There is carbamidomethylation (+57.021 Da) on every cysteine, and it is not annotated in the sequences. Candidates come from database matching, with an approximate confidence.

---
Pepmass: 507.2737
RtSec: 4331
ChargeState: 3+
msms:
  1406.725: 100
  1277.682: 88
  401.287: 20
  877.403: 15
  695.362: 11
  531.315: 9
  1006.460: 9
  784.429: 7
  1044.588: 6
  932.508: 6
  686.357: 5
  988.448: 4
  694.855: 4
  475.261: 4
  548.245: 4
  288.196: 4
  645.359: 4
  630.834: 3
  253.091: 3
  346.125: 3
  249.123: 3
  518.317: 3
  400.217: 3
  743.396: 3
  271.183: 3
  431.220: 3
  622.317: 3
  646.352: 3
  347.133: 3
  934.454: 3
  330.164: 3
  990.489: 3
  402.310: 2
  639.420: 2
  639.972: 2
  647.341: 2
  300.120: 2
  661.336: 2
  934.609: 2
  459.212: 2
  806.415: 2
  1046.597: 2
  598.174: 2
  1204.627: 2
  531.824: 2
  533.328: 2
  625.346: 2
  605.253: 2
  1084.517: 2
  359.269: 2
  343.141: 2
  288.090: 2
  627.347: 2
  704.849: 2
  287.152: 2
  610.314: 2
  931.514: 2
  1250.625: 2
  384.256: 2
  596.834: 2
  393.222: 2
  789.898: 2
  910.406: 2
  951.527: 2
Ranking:
1) IESELFREDILR	high, 99%
Modified residues: none | Molecular formula: C67H110N18O22 | Mass error: -3.2 ppm | Explained intensity: 67% | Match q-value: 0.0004 | Taxon: Schizosaccharomyces pombe | Precursor neutral mass: 1518.799 Da
Ions assigned: 1406.725 is y11+, 1277.682 is y10+, 401.287 is y3+, 695.362 is y11-NH3++, 531.315 is y8++, 784.429 is y6-NH3+, 1044.588 is y8-NH3+, 694.855 is y11-H2O++, 548.245 is internal-FRED, 645.359 is y5+, 630.834 is y10-NH3++, 346.125 is internal-ESE, 330.164 is b3+, 459.212 is b4+, 627.347 is y5-H2O+, 931.514 is y7-NH3+, 384.256 is y3-NH3+

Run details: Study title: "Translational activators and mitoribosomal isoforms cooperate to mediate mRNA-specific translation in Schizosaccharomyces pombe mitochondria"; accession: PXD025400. Sample from Schizosaccharomyces pombe 927. Experimental condition: material: mitochondria; extract: anti-cMyc immunoprecipitate. Proteins were cut into peptides with trypsin. The data come from timsTOF Pro.